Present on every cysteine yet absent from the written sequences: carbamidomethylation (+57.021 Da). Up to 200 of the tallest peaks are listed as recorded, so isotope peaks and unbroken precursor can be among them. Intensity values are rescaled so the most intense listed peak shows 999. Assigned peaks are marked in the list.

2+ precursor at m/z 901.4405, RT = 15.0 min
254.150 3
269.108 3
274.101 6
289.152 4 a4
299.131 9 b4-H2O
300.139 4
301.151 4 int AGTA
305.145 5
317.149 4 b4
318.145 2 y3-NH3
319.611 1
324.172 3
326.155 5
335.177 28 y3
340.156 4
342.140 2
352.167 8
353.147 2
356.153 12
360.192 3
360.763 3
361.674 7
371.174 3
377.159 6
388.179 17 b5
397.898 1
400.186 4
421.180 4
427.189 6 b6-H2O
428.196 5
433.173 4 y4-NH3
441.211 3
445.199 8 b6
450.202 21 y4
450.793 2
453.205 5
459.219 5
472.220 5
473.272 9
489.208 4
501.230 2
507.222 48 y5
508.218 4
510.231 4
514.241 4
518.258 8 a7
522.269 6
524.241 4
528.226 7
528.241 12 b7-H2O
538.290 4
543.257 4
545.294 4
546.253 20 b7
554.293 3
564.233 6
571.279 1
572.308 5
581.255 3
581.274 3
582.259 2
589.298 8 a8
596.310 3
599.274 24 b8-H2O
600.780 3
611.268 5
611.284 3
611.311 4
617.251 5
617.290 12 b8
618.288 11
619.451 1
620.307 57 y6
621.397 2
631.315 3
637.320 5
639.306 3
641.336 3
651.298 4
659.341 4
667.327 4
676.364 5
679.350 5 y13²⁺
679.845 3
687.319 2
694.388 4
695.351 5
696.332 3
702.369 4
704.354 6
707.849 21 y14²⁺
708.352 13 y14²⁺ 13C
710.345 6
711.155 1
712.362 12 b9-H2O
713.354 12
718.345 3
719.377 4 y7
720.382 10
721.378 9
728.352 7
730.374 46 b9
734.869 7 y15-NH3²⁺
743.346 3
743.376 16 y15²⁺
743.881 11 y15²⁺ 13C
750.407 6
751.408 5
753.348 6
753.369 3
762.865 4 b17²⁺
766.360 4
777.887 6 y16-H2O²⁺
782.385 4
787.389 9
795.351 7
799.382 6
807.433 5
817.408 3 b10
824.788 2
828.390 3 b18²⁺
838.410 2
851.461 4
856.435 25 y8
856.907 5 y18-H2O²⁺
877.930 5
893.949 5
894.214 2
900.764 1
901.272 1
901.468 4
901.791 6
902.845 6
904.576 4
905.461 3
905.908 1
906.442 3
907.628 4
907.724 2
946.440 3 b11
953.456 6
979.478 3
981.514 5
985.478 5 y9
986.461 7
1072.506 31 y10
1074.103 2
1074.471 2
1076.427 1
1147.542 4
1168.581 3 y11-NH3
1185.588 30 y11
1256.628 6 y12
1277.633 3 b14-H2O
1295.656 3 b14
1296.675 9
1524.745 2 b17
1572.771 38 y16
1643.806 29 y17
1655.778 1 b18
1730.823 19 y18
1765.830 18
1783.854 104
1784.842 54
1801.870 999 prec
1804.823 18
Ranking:
1) ASASAGTALSEHVLGN[Deamidated]GMK (confident)
Precursor error: -0.6 ppm
Intensity explained: 71%
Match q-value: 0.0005
Source protein: Peptidase M16 domain protein (Amuc_1312, B2URQ1)
Protein positions: 425-443
Organism: Akkermansia muciniphila
Observed mass: 1800.866 Da
Order taken from the database: none

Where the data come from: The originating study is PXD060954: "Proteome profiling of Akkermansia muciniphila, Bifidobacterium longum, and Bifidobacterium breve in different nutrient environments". The sample material stems from Akkermansia muciniphila ATCC BAA-835. Sample details: strain: ATCC BAA-835; treatment: monoculture; medium: BHI base medium; material: cell pellet; time: 24 h. Peptides were produced with trypsin as the protease. The peptides were measured on timsTOF Pro.